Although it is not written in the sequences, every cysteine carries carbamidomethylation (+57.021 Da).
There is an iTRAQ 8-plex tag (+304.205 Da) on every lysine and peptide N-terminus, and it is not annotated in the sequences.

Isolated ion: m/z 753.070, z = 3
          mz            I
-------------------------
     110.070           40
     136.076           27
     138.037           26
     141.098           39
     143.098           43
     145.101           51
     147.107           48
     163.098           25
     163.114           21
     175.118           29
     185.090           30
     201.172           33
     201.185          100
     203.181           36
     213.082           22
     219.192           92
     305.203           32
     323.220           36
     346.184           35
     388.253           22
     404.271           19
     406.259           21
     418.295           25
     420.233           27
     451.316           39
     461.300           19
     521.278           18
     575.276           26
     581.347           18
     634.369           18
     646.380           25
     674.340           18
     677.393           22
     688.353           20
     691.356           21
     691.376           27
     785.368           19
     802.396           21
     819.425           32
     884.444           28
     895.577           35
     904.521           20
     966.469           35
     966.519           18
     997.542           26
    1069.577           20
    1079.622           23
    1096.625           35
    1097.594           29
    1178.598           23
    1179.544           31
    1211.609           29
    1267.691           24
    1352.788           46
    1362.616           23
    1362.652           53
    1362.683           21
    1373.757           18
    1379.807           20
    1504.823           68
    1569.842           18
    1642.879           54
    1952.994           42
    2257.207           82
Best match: TGKPSPDMFLEAAER (high)
Modified residues: only the fixed ones | Calculated mass: 2256.2034 Da | Intensity explained: 14% | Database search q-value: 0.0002 | Protein match: riboflavin kinase (Ahy_A02g005821, A0A445E7S3) | Residues: 225-239 | Taxon: Arachis hypogaea | Measured neutral mass: 2256.188 Da
Fragment annotation: y1 (175.118), b1 (406.259), y5 (575.276), b7²⁺ (646.380), y6 (688.353), b3 (895.577), y8 (966.469), b9 (1569.842), precursor (2257.207)

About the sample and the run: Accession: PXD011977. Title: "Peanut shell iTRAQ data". Derived from Arachis hypogaea. Conditions of this sample: run type: fraction series; material: shell; extract: high-pH reversed-phase peptide fraction; itraq channels: mixed treatment conditions. Enzymatic digestion was performed using trypsin. Data were collected on TripleTOF 5600.